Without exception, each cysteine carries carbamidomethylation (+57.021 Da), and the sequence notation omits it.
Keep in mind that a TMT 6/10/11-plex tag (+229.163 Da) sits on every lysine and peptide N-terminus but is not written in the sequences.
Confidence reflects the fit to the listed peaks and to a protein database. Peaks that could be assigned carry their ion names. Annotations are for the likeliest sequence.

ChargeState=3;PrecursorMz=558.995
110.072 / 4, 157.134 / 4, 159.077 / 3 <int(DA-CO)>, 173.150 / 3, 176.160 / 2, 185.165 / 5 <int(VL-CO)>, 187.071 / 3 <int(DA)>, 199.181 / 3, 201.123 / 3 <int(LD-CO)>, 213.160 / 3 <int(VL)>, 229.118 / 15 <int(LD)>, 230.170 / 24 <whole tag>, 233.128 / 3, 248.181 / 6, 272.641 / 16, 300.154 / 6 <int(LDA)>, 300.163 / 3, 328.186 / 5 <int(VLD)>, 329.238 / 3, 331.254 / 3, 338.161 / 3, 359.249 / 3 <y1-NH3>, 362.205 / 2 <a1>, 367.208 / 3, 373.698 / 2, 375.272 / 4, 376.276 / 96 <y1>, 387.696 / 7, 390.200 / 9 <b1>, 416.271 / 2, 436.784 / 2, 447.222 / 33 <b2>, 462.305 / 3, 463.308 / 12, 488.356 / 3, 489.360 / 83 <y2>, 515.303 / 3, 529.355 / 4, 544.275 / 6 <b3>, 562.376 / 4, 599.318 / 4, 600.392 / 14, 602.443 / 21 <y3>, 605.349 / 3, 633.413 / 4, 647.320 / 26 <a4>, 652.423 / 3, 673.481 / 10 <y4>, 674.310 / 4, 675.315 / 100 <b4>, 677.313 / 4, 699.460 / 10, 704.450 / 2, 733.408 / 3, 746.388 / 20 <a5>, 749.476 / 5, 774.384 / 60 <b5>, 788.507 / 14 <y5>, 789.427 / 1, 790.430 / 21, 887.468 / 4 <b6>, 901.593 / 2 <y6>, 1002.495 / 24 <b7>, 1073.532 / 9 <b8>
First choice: CGPMVLDALIK
Confidence in the match: secure, 99%
Not ruled out: none
PTMs: only the fixed ones | Elemental formula: C69[13C]8H133N15[15N]2O19S2 | Intensity explained: 76% | Bond coverage: 10 of 10 | From protein: Succinate dehydrogenase [ubiquinone] iron-sulfur subunit, mitochondrial (Sdhb, Q9CQA3) | Organism: Mus musculus | Order not shown by the fragments: none
Probably mixed in: VSLAVLNPYIK (3+, m/z 559.02): b2 = 416.271 | b3 = 529.355 | b4 = 600.392 | y3 = 652.423 | b5 = 699.460 | y4 = 749.476

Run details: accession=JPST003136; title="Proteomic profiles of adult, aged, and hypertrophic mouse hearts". Species: Mus musculus. Left ventricles homogenized and sonicated, trypsin digested, TMT 10-plex labelled, high-pH reversed-phase fractionated; nanoLC on Easy-nLC, 120 min gradient, Q-Exactive HF DDA top 15. The sample was digested using trypsin. Fragmentation was carried out by HCD.